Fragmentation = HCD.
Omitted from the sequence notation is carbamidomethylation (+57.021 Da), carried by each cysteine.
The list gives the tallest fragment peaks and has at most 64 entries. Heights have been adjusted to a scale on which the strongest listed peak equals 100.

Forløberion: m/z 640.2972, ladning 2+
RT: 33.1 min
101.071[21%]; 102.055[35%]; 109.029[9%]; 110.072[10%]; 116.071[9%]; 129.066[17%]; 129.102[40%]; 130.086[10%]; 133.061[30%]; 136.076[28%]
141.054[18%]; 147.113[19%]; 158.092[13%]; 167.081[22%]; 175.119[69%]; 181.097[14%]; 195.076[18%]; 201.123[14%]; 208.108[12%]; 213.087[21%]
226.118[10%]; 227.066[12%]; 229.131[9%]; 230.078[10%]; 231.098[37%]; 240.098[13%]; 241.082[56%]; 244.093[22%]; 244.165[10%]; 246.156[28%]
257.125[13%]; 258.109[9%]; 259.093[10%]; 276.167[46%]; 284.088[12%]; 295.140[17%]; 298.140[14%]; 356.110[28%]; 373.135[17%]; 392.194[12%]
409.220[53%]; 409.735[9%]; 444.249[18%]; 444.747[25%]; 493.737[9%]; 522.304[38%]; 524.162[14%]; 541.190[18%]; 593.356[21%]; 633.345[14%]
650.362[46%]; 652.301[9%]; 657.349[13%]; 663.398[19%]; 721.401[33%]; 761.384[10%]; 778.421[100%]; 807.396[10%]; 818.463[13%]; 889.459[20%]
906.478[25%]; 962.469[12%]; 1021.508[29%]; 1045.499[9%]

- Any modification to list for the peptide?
  No, none to report.

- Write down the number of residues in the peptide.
  It contains 11 residues.

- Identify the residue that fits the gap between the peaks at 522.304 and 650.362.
  Taking the difference yields 128.058, in agreement with glutamine (Q), residue mass 128.059.

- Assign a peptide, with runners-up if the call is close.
  EEDQGAQIYAR
ID confidence: 99%

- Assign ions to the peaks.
  immonium Q at 101.071; a1 at 102.055; internal GA at 129.066; immonium Y at 136.076; y1-NH3 at 158.092; y1 at 175.119; y2-NH3 at 229.131; a2 at 231.098; b2-H2O at 241.082; internal DQ at 244.093; y2 at 246.156; internal QGA at 257.125; b2 at 259.093; b3-H2O at 356.110; internal EDQ at 373.135; y3-NH3 at 392.194; y3 at 409.220; y4 at 522.304; b5-H2O at 541.190; y5 at 650.362; y6 at 721.401; y7 at 778.421; y8-NH3 at 889.459; y8 at 906.478; y9 at 1021.508

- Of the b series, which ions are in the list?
  b2.

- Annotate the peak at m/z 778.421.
  The ion at m/z 778.421 is y7, corresponding to the last 7 residues (GAQIYAR), charge 1+.